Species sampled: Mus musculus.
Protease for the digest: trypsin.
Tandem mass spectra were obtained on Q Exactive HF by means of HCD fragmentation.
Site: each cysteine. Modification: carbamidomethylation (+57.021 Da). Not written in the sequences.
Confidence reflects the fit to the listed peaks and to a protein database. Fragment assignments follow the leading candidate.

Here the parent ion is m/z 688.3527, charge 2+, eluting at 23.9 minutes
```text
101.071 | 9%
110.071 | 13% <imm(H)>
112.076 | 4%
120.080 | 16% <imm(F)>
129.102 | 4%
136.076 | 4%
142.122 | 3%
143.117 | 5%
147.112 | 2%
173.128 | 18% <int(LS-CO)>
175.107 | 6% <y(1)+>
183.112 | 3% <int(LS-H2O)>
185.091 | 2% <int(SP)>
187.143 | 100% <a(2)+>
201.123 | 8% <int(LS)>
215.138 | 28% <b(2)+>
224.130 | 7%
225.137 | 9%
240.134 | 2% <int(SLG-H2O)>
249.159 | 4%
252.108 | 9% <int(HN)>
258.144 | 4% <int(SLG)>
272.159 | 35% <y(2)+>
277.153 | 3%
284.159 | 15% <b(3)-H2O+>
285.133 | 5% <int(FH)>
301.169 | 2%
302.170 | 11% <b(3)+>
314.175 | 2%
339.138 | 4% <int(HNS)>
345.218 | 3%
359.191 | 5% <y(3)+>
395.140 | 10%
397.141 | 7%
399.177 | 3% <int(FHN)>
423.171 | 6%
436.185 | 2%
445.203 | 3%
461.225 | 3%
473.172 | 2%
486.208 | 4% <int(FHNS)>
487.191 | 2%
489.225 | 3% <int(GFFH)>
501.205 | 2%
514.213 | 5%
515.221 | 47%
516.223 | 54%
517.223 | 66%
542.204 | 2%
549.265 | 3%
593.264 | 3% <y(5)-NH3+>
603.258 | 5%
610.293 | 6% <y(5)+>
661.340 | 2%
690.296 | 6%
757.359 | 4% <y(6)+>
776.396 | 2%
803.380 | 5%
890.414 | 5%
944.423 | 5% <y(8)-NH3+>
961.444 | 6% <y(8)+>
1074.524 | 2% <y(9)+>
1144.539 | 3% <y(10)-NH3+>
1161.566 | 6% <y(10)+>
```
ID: TLSLGFFHNSPK[Formyl]
Match confidence: fair
Observed mass: 1374.691 Da